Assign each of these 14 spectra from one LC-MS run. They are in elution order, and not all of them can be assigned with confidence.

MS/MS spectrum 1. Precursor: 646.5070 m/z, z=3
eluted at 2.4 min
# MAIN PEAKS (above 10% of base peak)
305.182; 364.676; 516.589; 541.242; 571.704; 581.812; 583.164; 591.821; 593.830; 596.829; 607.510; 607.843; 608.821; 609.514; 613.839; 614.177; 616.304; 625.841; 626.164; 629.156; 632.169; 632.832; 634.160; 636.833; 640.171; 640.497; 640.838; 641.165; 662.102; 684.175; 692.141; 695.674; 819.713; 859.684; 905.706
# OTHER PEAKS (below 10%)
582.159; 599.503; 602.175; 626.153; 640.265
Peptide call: not identified

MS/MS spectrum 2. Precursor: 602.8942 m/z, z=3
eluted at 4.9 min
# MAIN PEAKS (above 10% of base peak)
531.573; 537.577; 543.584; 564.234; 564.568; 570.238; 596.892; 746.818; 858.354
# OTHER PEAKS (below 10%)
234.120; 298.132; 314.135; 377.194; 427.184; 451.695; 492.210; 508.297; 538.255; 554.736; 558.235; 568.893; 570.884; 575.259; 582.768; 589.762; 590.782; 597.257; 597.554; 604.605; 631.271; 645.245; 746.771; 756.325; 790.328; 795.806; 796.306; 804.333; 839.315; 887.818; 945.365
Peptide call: ESVDS(ph)RDSSHS(ph)RER - less likely, 20%; else ESVDS(ph)RDSS(ph)HSRER - less likely, 10%; else ESVDSRDS(ph)SHS(ph)RER - less likely, 10%; else ESVDSRDS(ph)S(ph)HSRER - less likely, 10%
What each peak is, taking the likeliest candidate:
| m/z | ion |
|---|---|
| 314.135 | y4++ |
| 377.194 | y6-H3PO4++ |
| 570.238 | prec-H3PO4+++ |
| 596.892 | prec-H2O+++ |
| 746.818 | y12-H3PO4++ |
| 790.328 | y13-H3PO4++ |
| 795.806 | y12++ |
| 796.306 | y12++ isotope |
| 839.315 | y13++ |
| 858.354 | b8-H3PO4 |

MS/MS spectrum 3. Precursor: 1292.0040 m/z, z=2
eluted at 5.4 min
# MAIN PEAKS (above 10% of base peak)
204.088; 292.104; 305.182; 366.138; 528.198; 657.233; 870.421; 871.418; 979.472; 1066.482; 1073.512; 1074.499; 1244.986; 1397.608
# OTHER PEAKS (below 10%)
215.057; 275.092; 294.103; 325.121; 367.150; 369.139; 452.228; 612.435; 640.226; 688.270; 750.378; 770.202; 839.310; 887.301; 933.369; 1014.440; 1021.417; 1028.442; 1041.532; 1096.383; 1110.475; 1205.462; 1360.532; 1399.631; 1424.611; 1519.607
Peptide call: no reliable match

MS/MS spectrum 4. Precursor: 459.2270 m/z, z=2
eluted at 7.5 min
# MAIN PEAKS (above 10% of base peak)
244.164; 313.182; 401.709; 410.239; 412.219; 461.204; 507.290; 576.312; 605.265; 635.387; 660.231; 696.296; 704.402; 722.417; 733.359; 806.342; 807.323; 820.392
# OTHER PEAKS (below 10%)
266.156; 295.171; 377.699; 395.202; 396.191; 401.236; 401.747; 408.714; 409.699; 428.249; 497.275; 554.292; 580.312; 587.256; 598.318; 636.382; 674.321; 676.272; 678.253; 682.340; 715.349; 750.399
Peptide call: PSKPPS(ph)PK - highly likely, 90%
What each peak is:
| m/z | ion |
|---|---|
| 244.164 | y2 |
| 295.171 | b3-H2O |
| 313.182 | b3 |
| 410.239 | b4 |
| 507.290 | b5 |
| 576.312 | b6-H3PO4 |
| 587.256 | y5-H2O |
| 605.265 | y5 |
| 635.387 | y6-H3PO4 |
| 715.349 | y6-H2O |
| 722.417 | y7-H3PO4 |
| 733.359 | y6 |
| 820.392 | y7 |

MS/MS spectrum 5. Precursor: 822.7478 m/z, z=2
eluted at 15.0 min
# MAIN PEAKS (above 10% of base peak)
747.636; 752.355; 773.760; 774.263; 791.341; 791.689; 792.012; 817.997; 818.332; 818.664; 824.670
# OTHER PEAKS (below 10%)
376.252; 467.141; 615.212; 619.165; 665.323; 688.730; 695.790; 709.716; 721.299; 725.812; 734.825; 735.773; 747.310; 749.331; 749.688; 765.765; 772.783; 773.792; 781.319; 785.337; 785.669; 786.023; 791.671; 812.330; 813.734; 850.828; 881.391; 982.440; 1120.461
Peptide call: not identified

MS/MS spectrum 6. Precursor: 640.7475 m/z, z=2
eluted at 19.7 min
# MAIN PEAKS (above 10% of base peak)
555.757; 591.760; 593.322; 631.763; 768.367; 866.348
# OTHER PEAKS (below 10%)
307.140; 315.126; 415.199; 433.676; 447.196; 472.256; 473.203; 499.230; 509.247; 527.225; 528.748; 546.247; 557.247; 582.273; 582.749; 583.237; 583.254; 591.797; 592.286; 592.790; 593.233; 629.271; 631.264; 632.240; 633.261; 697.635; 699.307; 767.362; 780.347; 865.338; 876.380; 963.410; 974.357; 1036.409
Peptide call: no confident match

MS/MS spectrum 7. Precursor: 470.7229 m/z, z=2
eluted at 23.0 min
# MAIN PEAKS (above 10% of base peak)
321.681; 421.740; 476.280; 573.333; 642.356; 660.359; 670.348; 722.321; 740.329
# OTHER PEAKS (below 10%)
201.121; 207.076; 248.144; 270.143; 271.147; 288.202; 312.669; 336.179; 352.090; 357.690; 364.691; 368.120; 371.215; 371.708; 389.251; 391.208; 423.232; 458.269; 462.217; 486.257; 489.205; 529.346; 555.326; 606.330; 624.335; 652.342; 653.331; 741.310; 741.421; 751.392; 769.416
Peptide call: TVS(ph)PSTIR - highly likely, 95%
What each peak is:
| m/z | ion |
|---|---|
| 201.121 | b2 |
| 270.143 | b3-H3PO4 |
| 288.202 | y2 |
| 321.681 | y6-H3PO4++ |
| 352.090 | internal-S(ph)PS |
| 368.120 | b3 |
| 371.215 | y7-H3PO4++ |
| 389.251 | y3 |
| 421.740 | prec-H3PO4++ |
| 458.269 | y4-H2O |
| 462.217 | prec-NH3++ |
| 476.280 | y4 |
| 555.326 | y5-H2O |
| 573.333 | y5 |
| 642.356 | y6-H3PO4 |
| 722.321 | y6-H2O |
| 740.329 | y6 |
| 741.421 | y7-H3PO4 |

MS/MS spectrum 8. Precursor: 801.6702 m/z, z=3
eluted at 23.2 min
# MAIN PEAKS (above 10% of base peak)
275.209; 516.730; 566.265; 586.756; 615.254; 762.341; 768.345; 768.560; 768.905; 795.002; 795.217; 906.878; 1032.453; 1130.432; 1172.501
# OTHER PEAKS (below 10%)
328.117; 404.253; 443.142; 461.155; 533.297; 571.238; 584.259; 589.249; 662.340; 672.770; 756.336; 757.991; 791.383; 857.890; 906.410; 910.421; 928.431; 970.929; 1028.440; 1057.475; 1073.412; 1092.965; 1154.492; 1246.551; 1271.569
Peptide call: KLM(ox)DLEC(cam)S(ph)RDGLMYEQYR - less likely, 20%; else C(cam)ET(ph)C(cam)GKTYGWSSSLHKHER - less likely, 5%
What each peak is, taking the likeliest candidate:
| m/z | ion |
|---|---|
| 566.265 | b9-H3PO4++ |
| 615.254 | b9++ |
| 672.770 | b10++ |
| 906.410 | b7 |
| 1032.453 | y16-H3PO4++ |
| 1073.412 | b8 |
| 1246.551 | b10-H3PO4 |

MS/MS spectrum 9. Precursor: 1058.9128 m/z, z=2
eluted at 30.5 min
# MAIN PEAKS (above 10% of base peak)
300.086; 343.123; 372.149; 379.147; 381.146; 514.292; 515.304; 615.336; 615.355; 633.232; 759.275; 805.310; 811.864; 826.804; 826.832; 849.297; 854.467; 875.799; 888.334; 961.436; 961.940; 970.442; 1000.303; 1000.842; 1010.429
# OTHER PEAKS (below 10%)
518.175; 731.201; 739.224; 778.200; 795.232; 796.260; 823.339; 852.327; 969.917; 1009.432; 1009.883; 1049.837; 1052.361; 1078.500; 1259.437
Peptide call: no confident match

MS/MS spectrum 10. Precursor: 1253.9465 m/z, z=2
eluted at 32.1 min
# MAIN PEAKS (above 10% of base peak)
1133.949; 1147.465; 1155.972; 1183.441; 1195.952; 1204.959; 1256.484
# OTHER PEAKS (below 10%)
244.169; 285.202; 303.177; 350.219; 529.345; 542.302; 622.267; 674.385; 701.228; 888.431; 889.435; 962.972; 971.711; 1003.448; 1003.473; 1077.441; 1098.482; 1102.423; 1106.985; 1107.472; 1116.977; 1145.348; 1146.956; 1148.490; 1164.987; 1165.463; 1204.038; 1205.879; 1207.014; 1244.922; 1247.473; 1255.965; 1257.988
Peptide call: unassigned

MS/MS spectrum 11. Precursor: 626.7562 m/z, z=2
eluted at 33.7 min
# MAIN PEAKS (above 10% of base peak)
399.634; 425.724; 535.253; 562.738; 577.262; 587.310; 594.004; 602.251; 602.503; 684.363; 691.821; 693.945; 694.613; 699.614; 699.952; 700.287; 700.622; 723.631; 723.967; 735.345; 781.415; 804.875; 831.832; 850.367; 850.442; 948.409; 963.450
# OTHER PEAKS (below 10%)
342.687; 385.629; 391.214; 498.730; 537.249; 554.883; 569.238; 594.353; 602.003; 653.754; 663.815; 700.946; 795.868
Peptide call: unassigned

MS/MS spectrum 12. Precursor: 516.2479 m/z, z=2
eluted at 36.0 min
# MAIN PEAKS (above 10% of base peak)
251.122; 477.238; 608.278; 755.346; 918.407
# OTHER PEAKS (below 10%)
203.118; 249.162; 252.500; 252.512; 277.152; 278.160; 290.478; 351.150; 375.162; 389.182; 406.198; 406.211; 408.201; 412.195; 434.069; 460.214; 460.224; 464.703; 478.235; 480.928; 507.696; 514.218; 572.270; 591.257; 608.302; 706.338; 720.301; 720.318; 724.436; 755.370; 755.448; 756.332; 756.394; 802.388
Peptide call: IYFMAGSSR - almost certain, 98%
What each peak is:
| m/z | ion |
|---|---|
| 277.152 | b2 |
| 406.198 | y4 |
| 406.211 | b3-H2O |
| 460.214 | y5-NH3 |
| 477.238 | y5 |
| 591.257 | y6-NH3 |
| 608.278 | y6 |
| 755.346 | y7 |
| 918.407 | y8 |

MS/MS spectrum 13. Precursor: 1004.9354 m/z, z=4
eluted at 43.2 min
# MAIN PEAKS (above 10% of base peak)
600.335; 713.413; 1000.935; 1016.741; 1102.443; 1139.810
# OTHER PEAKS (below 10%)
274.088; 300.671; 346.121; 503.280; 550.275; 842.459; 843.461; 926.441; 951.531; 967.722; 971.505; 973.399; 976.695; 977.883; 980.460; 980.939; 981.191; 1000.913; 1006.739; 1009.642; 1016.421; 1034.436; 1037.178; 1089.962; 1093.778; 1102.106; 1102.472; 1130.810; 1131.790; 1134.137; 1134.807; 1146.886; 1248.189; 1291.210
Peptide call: none found

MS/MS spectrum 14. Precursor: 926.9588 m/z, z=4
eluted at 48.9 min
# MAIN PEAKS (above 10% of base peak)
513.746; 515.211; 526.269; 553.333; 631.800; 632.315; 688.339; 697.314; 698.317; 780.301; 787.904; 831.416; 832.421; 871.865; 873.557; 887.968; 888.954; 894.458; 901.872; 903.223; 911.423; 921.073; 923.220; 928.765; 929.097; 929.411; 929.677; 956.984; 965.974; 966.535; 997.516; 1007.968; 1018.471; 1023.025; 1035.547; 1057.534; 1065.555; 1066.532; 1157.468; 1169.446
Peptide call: AEQDASIPPGTHEALLQTALSPPPPPTRPVS(ph)PPQK - about even, 55%
What each peak is:
| m/z | ion |
|---|---|
| 515.211 | b5 |
| 697.314 | b7-H2O |
| 787.904 | y14++ |
| 831.416 | y15++ |
| 887.968 | y16++ |
| 956.984 | b19-H2O++ |
| 965.974 | b19++ |
| 997.516 | y28+++ |
| 1057.534 | b21-NH3++ |

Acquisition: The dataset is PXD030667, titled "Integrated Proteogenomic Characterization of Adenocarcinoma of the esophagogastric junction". The sample material stems from Homo sapiens. Tissue ground in liquid nitrogen, Triton X-100 lysis, TCA precipitation, trypsin digestion; IMAC phosphopeptide enrichment for phosphoproteome; nanoElute nanoLC on 25 cm C18 column, timsTOF Pro in PASEF mode. The enzyme used for digestion was trypsin.